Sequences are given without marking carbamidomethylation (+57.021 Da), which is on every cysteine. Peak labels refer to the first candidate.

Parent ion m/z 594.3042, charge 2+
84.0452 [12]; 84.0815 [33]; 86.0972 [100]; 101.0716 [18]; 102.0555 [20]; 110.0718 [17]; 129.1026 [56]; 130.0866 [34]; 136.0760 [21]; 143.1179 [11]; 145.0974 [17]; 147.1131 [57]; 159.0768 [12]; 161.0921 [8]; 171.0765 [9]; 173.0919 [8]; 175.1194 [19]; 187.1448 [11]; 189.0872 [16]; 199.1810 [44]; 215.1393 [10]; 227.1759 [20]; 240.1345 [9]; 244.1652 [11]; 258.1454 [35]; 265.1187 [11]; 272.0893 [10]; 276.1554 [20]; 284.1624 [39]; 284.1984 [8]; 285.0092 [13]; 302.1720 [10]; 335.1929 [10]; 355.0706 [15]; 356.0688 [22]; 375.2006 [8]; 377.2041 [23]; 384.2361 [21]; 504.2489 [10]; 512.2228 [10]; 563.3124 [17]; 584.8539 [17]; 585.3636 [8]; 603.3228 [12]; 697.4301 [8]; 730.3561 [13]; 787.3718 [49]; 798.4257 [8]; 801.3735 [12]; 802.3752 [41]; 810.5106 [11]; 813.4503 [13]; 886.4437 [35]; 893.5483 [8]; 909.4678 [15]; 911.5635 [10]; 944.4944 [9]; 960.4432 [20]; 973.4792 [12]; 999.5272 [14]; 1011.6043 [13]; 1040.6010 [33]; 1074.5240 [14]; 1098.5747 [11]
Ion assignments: 84.0815 = Imm-K-NH3, 86.0972 = Imm-L/I, 110.0718 = Imm-H, 129.1026 = y1-H2O, 130.0866 = y1-NH3, 147.1131 = y1, 187.1448 = a2, 215.1393 = b2, 335.1929 = y3, 813.4503 = y7, 973.4792 = y8, 1074.5240 = y9
Leading candidate: ITCHILDTSK (confidence 90%)
Chemical formula: C50H86N14O17S
Backbone bonds with an ion: 5 of 9
Protein match: 5-hydroxyisourate hydrolase (SMACR_04493, A0A8S9A055)
Organism: Sordaria macrospora
Stretches of unproven order: H4-D7, T8-S9

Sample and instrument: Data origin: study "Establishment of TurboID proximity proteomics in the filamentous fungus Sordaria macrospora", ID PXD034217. This one is from Sordaria macrospora. The study establishes TurboID-based proximity labeling (BioID) in the filamentous fungus Sordaria macrospora, using the STRIPAK complex interactor SCI1 as bait. Four biological replicates of a deletion strain complemented with SCI1-TurboID and four of a control strain expressing free TurboID were biotin-boosted, and biotinylated proteins were affinity-enriched and quantified label-free. Recorded for this sample: material: mycelium; medium: Sordaria Westergaard's medium with 50 nM biotin and 40 mg/L arginine; time: 4 days growth; treatment: biotin boost 10 µM, 30 min; extract: biotin affinity purification (Strep-Tactin). The protease used was trypsin. Acquired on Q Exactive HF. Fragments with a clear isotope pattern were recalculated as singly charged ions.